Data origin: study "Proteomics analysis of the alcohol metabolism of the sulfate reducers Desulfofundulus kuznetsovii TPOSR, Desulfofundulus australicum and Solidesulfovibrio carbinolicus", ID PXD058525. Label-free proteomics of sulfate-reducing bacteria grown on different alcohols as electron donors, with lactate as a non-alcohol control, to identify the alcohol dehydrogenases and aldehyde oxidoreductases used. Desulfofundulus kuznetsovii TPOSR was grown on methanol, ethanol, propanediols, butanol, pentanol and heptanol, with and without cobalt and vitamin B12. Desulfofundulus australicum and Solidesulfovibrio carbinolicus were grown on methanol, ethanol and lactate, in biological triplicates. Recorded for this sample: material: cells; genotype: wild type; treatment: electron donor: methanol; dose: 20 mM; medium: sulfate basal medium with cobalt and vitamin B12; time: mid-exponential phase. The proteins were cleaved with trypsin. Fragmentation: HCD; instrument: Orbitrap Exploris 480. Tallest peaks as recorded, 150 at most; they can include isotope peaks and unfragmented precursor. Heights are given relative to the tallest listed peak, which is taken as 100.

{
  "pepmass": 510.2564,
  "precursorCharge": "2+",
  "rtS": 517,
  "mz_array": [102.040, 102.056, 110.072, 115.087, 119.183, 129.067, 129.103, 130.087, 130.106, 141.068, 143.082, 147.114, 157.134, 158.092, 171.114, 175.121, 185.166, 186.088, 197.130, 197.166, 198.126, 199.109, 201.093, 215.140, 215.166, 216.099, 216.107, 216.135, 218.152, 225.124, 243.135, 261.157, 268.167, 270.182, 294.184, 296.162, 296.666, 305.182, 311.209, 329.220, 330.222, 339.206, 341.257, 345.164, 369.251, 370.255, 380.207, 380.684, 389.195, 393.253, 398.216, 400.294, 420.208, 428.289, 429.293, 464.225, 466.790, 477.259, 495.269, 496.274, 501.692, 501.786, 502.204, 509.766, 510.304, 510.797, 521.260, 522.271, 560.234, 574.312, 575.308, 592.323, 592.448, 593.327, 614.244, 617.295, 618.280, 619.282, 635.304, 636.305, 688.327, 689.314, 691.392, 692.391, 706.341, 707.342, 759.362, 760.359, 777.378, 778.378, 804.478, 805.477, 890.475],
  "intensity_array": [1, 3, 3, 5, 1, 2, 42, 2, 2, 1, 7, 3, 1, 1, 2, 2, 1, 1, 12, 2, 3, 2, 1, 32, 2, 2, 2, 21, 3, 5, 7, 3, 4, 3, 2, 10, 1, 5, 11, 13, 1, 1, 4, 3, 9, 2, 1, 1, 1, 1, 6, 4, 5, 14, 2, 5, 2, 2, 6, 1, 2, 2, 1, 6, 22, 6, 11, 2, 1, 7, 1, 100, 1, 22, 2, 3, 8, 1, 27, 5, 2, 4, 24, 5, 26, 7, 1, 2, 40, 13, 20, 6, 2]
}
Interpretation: ELAANTDSAK
Match confidence: 0.99
Other candidates: none
Modifications: none | Formula: C41H70N12O18 | Monoisotopic mass: 1018.4931 Da | Error: +5.0 ppm | Backbone bonds with an ion: 9 of 9 | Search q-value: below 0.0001 | Observed mass: 1018.498 Da | Order not shown by the fragments: none
What each peak is:
a1: 102.056
y1-H2O: 129.103
y1-NH3: 130.087
y1-H2O 13C: 130.106
y1: 147.114
a2: 215.140
y2: 218.152
b2-H2O: 225.124
b2: 243.135
b3-H2O: 296.162
y3: 305.182
y7-NH3 2+: 345.164
y8-NH3 2+: 380.684
y8 2+: 389.195
y4: 420.208
y5: 521.260
y6-H2O: 617.295
y6-NH3: 618.280
y6-NH3 13C: 619.282
y6: 635.304
y6 13C: 636.305
y7-H2O: 688.327
y7-NH3: 689.314
y7: 706.341
y7 13C: 707.342
y8-H2O: 759.362
y8-NH3: 760.359
y8: 777.378
y8 13C: 778.378
y9: 890.475
Further peaks fit a co-eluting peptide: SKLVPPHGGK (2+), giving b2 216.135, y3 261.157, b3 329.220, y4 398.216, b4 428.289, y5 495.269, y6 592.323, y7 691.392, y8 804.478